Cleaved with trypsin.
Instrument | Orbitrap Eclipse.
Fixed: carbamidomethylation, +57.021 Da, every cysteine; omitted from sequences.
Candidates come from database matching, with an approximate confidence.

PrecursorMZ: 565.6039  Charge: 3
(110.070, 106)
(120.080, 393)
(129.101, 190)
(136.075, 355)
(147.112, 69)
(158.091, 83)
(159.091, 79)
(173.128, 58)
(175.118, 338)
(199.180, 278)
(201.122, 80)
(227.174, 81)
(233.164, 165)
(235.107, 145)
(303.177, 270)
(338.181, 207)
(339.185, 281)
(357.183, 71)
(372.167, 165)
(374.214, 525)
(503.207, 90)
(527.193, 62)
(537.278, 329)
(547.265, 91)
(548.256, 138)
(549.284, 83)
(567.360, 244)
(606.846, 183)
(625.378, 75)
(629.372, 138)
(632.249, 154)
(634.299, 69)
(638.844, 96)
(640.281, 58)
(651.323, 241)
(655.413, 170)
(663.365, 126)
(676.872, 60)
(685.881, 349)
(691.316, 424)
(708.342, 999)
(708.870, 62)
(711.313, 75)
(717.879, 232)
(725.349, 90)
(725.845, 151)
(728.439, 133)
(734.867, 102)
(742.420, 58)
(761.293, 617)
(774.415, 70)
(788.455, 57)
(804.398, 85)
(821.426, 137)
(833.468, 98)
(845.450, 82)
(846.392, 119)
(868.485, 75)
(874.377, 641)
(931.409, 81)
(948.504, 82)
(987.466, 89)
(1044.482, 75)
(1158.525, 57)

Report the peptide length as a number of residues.
Peptide length = 15 residues.

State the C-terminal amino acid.
R = arginine.

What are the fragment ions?
175.118 → y1 +R
303.177 → y3 +GA
374.214 → y4 +A
537.278 → y5 +Y
651.323 → y6 +N
708.342 → y7 +G
821.426 → y8 +L
235.107 → b2 +YA
372.167 → b3 +H
503.207 → b4 +M
632.249 → b5 +E
761.293 → b6 +E
874.377 → b7 +L
987.466 → b8 +L
1044.482 → b9 +G
1158.525 → b10 +N
158.091 → y1-NH3
634.299 → y6-NH3
691.316 → y7-NH3
804.398 → y8-NH3
199.180 → internal LL-CO
227.174 → internal LL
527.193 → internal HMEE
110.070 → imm. H
136.075 → imm. Y

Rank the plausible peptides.
YAHMEELLGNYAGAR
ID confidence: very strong

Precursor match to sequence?
With a calculated m/z of 565.6034, the error comes to +1.0 ppm.